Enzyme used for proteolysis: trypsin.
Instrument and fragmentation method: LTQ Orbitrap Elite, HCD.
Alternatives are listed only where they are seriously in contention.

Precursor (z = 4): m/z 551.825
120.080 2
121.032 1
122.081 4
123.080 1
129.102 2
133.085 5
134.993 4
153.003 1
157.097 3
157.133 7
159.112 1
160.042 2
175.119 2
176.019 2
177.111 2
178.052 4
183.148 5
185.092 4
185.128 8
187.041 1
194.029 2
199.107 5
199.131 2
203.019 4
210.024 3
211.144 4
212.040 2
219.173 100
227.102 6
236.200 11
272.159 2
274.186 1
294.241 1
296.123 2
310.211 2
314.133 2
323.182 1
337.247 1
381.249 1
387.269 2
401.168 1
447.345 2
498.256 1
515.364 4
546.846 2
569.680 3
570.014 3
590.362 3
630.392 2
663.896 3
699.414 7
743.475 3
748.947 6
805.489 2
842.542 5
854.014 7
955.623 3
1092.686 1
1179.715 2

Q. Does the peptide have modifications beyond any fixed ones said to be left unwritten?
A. Negative.

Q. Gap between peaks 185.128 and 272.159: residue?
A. Gap 87.031: serine (S), residue mass 87.032.

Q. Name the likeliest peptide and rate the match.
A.
- LASPEPLVAFSHLVLDKLVR - confident

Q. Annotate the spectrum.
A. 185.13 = b2, 157.13 = a2, 854.01 = y15^2, 699.41 = y12^2, 748.95 = y13^2, 842.54 = y7, 515.36 = y4, 743.48 = y6, 570.01 = y15^3 iso1, 955.62 = y8, 590.36 = y10^2, 569.68 = y15^3, 663.90 = y11^2, 546.85 = y9^2, 314.13 = int(SPE), 120.08 = imm(F), 175.12 = y1, 296.12 = int(SPE-H2O), 805.49 = y14^2, 310.21 = int(PLV), 630.39 = y5, 272.16 = b3, 1179.72 = y10, 387.27 = y3, 1092.69 = y9, 381.25 = int(PLVA), 498.26 = b5, 274.19 = y2